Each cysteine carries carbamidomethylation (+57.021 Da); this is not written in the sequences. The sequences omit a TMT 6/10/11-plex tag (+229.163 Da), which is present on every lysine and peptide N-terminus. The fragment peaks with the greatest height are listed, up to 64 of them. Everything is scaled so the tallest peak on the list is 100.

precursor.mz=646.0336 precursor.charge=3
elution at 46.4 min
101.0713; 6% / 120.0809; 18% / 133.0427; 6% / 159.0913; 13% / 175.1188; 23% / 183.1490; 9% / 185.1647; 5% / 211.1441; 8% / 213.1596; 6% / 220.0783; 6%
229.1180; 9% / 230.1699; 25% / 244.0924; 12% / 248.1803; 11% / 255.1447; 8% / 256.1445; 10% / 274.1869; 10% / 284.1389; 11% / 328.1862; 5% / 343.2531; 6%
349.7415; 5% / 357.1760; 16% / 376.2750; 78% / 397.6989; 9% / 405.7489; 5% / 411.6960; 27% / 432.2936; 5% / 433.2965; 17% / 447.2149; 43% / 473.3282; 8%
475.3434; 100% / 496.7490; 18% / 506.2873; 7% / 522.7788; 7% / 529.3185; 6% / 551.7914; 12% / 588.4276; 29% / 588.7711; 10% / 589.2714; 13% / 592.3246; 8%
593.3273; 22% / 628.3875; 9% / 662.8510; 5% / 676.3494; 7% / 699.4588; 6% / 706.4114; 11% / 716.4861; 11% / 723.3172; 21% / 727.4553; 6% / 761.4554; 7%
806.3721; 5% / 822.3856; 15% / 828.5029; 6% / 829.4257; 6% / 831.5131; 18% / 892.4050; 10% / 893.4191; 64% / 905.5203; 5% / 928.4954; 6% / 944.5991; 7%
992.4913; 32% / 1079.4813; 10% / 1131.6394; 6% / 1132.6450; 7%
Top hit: SM[+15.9949]SGDVAVLDQLVK, probability 99%
Formula: C78[13C]8H148N18[15N]2O27S
Mass error: +1.9 ppm
Share of listed intensity explained: 51%
Protein: Pyridoxal phosphate-dependent aminotransferase family protein (DQK91_13205, A0A6P1ZG08)
Protein's organism: Oceanidesulfovibrio marinus
Termini: one end was not made by the enzyme
Residues whose order the peaks leave open: S1-D5
Fragment ions:
101.0713; 6% <imm(Q)> / 120.0809; 18% <none> / 133.0427; 6% <none> / 159.0913; 13% <none> / 175.1188; 23% <none> / 183.1490; 9% <none> / 185.1647; 5% <internal VL-CO> / 211.1441; 8% <none> / 213.1596; 6% <internal VL> / 220.0783; 6% <none>
229.1180; 9% <internal LD> / 230.1699; 25% <whole tag> / 244.0924; 12% <internal DQ> / 248.1803; 11% <none> / 255.1447; 8% <none> / 256.1445; 10% <none> / 274.1869; 10% <none> / 284.1389; 11% <none> / 328.1862; 5% <internal VLD> / 343.2531; 6% <none>
349.7415; 5% <none> / 357.1760; 16% <internal LDQ> / 376.2750; 78% <y1> / 397.6989; 9% <none> / 405.7489; 5% <none> / 411.6960; 27% <none> / 432.2936; 5% <none> / 433.2965; 17% <none> / 447.2149; 43% <none> / 473.3282; 8% <none>
475.3434; 100% <y2> / 496.7490; 18% <none> / 506.2873; 7% <none> / 522.7788; 7% <none> / 529.3185; 6% <none> / 551.7914; 12% <none> / 588.4276; 29% <y3> / 588.7711; 10% <none> / 589.2714; 13% <none> / 592.3246; 8% <none>
593.3273; 22% <none> / 628.3875; 9% <none> / 662.8510; 5% <none> / 676.3494; 7% <none> / 699.4588; 6% <y4-NH3> / 706.4114; 11% <none> / 716.4861; 11% <y4> / 723.3172; 21% <b5> / 727.4553; 6% <none> / 761.4554; 7% <none>
806.3721; 5% <none> / 822.3856; 15% <b6> / 828.5029; 6% <none> / 829.4257; 6% <b7-CH4SO> / 831.5131; 18% <y5> / 892.4050; 10% <none> / 893.4191; 64% <b7> / 905.5203; 5% <none> / 928.4954; 6% <b8-CH4SO> / 944.5991; 7% <y6>
992.4913; 32% <b8> / 1079.4813; 10% <none> / 1131.6394; 6% <none> / 1132.6450; 7% <none>

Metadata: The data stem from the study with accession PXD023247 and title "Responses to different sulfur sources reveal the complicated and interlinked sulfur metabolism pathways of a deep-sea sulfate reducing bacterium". Sample: Oceanidesulfovibrio marinus. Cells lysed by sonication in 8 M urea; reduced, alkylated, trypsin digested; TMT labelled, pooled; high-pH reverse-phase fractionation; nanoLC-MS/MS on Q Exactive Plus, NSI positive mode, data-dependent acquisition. Sample conditions: run type: fraction series; strain: CS1; material: cells. The peptides come from proteins digested with trypsin. MS/MS on Q Exactive Plus, fragmentation by HCD.